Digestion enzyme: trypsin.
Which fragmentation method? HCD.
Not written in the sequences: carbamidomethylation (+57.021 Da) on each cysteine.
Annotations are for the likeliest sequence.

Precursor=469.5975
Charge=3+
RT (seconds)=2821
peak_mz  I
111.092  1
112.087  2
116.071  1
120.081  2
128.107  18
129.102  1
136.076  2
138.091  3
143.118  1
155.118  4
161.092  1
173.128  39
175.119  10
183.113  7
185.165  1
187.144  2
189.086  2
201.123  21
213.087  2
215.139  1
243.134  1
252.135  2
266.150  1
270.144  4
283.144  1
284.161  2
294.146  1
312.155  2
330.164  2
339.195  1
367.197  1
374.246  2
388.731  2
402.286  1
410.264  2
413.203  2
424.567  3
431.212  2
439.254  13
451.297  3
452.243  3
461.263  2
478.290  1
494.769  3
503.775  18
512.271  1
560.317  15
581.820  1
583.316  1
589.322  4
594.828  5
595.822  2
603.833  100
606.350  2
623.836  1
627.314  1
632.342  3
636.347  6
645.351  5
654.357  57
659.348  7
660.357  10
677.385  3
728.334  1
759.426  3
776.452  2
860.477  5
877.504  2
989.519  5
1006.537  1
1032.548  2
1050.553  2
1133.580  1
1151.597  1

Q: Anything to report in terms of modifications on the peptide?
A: The answer is no.

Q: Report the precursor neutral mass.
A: 1405.771 Da [(m/z − 1.00728) × 3].

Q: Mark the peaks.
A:
- y1 +R, 175.12
- y3 +FR, 478.29
- y4 +Q, 606.35
- y5 +A, 677.39
- y5 2+, 339.20
- y6 +V, 776.45
- y6 2+, 388.73
- y7 +T, 877.50
- y7 2+, 439.25
- y8 +E, 1006.54
- y8 2+, 503.78
- y9 2+ +L, 560.32
- y10 2+ +S, 603.83
- y11 2+ +T, 654.36
- b2 +VT, 201.12
- y3-NH3, 461.26
- y4-NH3, 589.32
- y5-NH3, 660.36
- y6-NH3, 759.43
- y7-NH3, 860.48
- y8-NH3, 989.52
- y8-H2O 2+, 494.77
- y10-H2O 2+, 594.83
- y11-H2O 2+, 645.35
- b2-H2O, 183.11
- b3-H2O, 270.14
- b5-H2O, 512.27
- a2, 173.13
- int. TS-CO, 161.09
- int. TS, 189.09
- int. LE-CO, 215.14
- int. LE, 243.13
- int. SLE-H2O, 312.16
- int. SLE, 330.16
- int. TSLE, 431.21
- immonium R-NH3, 112.09
- immonium F, 120.08

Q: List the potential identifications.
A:
* VTSLETVAQFRR (0.99)

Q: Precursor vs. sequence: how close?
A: Calc. m/z 469.5965, error +2.1 ppm.